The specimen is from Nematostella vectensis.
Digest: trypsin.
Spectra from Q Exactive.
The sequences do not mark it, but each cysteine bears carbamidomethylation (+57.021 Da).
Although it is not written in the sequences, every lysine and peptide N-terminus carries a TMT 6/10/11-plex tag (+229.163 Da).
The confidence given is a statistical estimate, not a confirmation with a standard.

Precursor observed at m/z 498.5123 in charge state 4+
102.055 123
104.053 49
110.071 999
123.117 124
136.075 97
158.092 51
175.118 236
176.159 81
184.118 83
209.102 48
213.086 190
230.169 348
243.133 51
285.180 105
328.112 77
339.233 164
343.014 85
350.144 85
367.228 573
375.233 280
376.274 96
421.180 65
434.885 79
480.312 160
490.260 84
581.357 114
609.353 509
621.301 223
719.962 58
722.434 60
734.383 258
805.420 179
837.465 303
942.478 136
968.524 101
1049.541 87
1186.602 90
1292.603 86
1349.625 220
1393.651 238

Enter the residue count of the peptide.
Residues: 15.

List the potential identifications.
HLEIN[+0.9840]PDHAIMDSLR
Match confidence: confident
Competing matches: none close

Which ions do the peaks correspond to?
{"175.118": "y1", "375.233": "y3", "490.260": "y4", "621.301": "y5", "734.383": "y6", "805.420": "y7", "942.478": "y8", "367.228": "b1", "184.118": "b1^2+", "480.312": "b2", "609.353": "b3", "722.434": "b4", "837.465": "b5", "1049.541": "b7", "1186.602": "b8", "158.092": "y1-NH3", "339.233": "a1", "581.357": "a3", "209.102": "internal HA", "213.086": "internal N[+0.9840]P", "243.133": "internal LE", "328.112": "internal N[+0.9840]PD", "350.144": "internal PDH", "421.180": "internal PDHA", "102.055": "E immonium", "104.053": "M immonium", "110.071": "H immonium", "230.169": "tag ion"}

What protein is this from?
Histidine kinase/HSP90-like ATPase domain-containing protein (NEMVEDRAFT_v1g178640, A7RJ66), residues 627 to 641.